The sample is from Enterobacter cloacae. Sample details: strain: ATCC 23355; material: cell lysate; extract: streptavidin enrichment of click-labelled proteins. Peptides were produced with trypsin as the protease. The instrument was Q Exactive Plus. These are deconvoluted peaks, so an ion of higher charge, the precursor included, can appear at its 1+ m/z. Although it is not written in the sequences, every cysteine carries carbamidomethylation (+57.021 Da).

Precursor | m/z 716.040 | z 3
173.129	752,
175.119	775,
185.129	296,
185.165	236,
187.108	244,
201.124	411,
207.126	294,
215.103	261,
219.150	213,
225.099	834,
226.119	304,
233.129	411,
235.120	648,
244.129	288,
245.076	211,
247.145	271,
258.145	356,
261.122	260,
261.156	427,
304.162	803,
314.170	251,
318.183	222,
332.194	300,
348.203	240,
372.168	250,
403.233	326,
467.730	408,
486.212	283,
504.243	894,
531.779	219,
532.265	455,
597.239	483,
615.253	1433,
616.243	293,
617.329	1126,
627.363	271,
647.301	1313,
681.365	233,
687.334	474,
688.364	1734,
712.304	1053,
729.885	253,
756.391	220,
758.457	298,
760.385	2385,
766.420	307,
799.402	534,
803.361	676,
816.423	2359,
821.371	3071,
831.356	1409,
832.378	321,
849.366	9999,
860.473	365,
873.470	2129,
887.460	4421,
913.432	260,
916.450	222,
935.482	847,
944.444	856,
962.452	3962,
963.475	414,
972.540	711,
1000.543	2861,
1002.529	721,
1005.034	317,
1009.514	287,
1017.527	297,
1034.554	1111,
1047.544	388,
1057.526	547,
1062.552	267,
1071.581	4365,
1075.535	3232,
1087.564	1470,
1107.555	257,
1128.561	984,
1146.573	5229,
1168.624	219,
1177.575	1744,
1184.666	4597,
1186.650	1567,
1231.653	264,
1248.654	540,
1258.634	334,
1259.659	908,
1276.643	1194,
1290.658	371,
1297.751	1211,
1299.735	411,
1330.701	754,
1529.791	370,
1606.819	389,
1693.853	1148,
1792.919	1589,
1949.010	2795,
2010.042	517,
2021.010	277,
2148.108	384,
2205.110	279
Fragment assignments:
y1 +R: 175.119
y2 +E: 304.162
y4 +AE: 504.243
y5 +I: 617.329
y6 +A: 688.364
y7 +Q: 816.423
y8 +A: 887.460
y9 +I: 1000.543
y10 +A: 1071.581
y11 +L: 1184.666
y12 +I: 1297.751
y18²⁺: 1005.034
b2 +HS: 225.099
b3 +F: 372.168
b4 +N: 486.212
b5 +E: 615.253
b6 +P: 712.304
b7 +H: 849.366
b8 +I: 962.452
b9 +L: 1075.535
b10 +A: 1146.573
b11 +I: 1259.659
b12 +A: 1330.701
b13²⁺ +Q: 729.885
b14 +A: 1529.791
y7-NH3: 799.402
b5-H2O: 597.239
b7-H2O: 831.356
b8-H2O: 944.444
b9-H2O: 1057.526
b10-H2O: 1128.561
b14-H2O²⁺: 756.391
a7: 821.371
a9: 1047.544
int. LA: 185.129
int. PH-CO: 207.126
int. PH: 235.120
int. IAE: 314.170
int. PHI: 348.203
Candidate: HSFNEPHILAIAQAIAEER (0.99)
Mods: none; Elemental formula: C95H148N28O29; Monoisotopic mass: 2145.0967 Da; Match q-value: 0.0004; Precursor neutral mass: 2145.098 Da; Order not shown by the fragments: A16-E17